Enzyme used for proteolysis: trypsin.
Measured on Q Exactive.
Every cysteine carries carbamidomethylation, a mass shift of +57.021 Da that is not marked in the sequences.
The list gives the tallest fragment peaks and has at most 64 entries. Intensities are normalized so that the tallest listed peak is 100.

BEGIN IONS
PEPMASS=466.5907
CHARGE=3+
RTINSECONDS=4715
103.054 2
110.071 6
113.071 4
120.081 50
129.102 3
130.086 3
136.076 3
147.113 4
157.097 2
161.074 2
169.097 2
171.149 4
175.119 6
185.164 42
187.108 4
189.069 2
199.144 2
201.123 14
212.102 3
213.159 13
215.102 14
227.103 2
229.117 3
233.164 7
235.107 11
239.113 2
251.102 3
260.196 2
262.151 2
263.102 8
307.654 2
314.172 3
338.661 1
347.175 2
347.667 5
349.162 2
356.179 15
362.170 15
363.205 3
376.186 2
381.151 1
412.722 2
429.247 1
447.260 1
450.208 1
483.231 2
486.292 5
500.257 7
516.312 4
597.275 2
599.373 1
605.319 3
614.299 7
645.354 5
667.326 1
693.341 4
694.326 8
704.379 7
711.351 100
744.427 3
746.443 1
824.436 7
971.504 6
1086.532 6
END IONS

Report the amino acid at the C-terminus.
It is arginine (R).

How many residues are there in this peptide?
Peptide length = 12 residues.

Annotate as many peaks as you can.
110.07 -> immonium H, 120.08 -> immonium F, 171.15 -> internal VV-CO, 175.12 -> y1, 185.16 -> a2, 187.11 -> internal VD-CO, 199.14 -> internal VV, 212.10 -> internal PN, 213.16 -> b2, 215.10 -> internal VD, 235.11 -> internal DF-CO, 239.11 -> internal HT, 262.15 -> y2, 263.10 -> internal DF, 307.65 -> y5^2, 314.17 -> internal VVD, 347.18 -> y6-H2O^2, 347.67 -> y6-NH3^2, 349.16 -> internal PNH, 356.18 -> y6^2, 362.17 -> internal VDF, 376.19 -> internal DFI, 412.72 -> y7^2, 450.21 -> internal PNHT, 483.23 -> y4-NH3, 500.26 -> y4, 597.28 -> y5-NH3, 614.30 -> y5, 693.34 -> y6-H2O, 694.33 -> y6-NH3, 711.35 -> y6, 824.44 -> y7, 971.50 -> y8, 1086.53 -> y9

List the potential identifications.
* LVVDFIPNHTSR, near certain, 99%

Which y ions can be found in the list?
y1, y2, y4, y5, y6, y7, y8 and y9.

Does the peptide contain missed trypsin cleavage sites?
No.

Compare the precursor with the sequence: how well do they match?
Calculated m/z: 466.5894; error: +2.8 ppm.